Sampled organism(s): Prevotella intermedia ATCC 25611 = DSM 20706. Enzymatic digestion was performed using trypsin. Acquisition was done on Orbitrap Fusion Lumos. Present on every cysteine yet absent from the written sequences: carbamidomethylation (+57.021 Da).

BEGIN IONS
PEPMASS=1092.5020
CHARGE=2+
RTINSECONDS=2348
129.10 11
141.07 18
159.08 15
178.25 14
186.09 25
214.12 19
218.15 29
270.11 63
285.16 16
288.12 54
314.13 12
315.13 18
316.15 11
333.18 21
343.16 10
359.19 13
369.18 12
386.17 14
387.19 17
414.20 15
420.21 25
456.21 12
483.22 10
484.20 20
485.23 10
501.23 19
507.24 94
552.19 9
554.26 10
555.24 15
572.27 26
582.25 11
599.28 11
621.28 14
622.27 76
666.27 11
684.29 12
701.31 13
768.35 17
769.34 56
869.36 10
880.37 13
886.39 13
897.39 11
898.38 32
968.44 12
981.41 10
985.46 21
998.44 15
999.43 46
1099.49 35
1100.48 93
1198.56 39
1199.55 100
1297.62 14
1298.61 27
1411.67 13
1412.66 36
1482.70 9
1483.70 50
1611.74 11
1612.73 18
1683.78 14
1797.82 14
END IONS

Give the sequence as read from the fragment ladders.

With m/z 1092.5020 and charge 2+, the precursor has a neutral mass of 2182.989 Da.

y series from the C-terminal end, starting value H2O + H+ (19.018):
y2 218.15: +199.13 = tentatively A + K, order unknown
y3 333.18: +115.03 = D
y4 420.21: +87.03 = S
y5 507.24: +87.03 = S
y6 622.27: +115.03 = maybe D
y7 769.34: +147.07 = F
y8 898.38: +129.04 = E
y9 999.43: +101.05 = T
y10 1100.48: +101.05 = T
y11 1199.55: +99.07 = V
y12 1298.61: +99.06 = V
y13 1412.66: +114.05 = N
y14 1483.70: +71.04 = A
y15 1612.73: +129.03 = E
y16 1683.78: +71.05 = A
y17 1797.82: +114.04 = N
Subtract the last y ion from the whole peptide (MH+): 386.18 = an open gap

In the b series, reading runs from the N-terminus and begins at a proton (1.007):
b2 159.08: +158.07 = tentatively A + S, or G + T, order unknown
b3 288.12: +129.04 = E
b4 387.19: +99.07 = V
b5 501.23: +114.04 = N
b6 572.27: +71.04 = A
b7 701.31: +129.04 = E
b9 886.39: +185.08 = tentatively A + N, or G + Q, order unknown
b10 985.46: +99.07 = V

The steps fix <158.07>EVNAEANVVTTEF<115.03>SSD<199.13>, where a mass stands for residues that they leave open.

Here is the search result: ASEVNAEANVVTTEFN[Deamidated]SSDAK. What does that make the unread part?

Gap 158.07 -> AS (158.069)
Gap 115.03 -> N[Deamidated] (115.027)
Gap 199.13 -> AK (199.132)
Calculated mass 2182.987 Da; observed 2182.989 Da.

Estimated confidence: firm, 98%
Peak assignments: 129.10 is y1-H2O+, 141.07 is b2-H2O+, 159.08 is b2+, 186.09 is int. NA, 214.12 is int. VN, 218.15 is y2+, 270.11 is b3-H2O+, 285.16 is int. VNA, 288.12 is b3+, 315.13 is int. NAE, 316.15 is y3-NH3+, 333.18 is y3+, 343.16 is int. EVN, 359.19 is a4+, 369.18 is b4-H2O+, 386.17 is int. NAEA, 387.19 is b4+, 414.20 is int. EVNA, 420.21 is y4+, 483.22 is b5-H2O+, 484.20 is b5-NH3+, 501.23 is b5+, 507.24 is y5+, 554.26 is b6-H2O+, 555.24 is b6-NH3+, 572.27 is b6+, 622.27 is y6+, 684.29 is b7-NH3+, 701.31 is b7+, 769.34 is y7+, 869.36 is b9-NH3+, 880.37 is y8-H2O+, 886.39 is b9+, 898.38 is y8+, 968.44 is b10-NH3+, 981.41 is y9-H2O+, 985.46 is b10+, 999.43 is y9+, 1100.48 is y10+, 1199.55 is y11+, 1298.61 is y12+, 1412.66 is y13+, 1483.70 is y14+, 1612.73 is y15+, 1683.78 is y16+, 1797.82 is y17+